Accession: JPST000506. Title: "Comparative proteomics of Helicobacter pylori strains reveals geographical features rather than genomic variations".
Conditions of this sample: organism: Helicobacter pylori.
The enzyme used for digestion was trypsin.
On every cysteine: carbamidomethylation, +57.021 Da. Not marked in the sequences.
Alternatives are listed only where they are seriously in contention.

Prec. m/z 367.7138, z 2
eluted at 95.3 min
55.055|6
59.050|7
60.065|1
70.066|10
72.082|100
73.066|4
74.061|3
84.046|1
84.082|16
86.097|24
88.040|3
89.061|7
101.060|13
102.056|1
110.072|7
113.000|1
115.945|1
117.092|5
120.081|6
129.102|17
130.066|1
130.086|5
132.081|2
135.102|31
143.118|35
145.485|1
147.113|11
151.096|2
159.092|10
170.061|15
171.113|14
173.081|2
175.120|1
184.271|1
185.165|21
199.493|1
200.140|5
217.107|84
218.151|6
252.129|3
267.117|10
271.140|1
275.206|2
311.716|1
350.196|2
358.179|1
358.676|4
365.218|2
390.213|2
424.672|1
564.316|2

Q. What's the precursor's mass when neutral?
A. First m/z − 1.00728, then × 2: 733.413 Da.

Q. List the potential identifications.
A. VAAGAFAK - 0.95

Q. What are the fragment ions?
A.
72.082	V immonium
84.082	K-NH3 immonium
120.081	F immonium
129.102	y1-H2O+
130.086	y1-NH3+
143.118	a2+
147.113	y1+
171.113	b2+
200.140	y2-H2O+
218.151	y2+
271.140	int AAGA
365.218	y3+
564.316	y6+

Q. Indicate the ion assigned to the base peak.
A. The peak at m/z 72.082 is the ion V immonium, which here means the immonium ion of valine.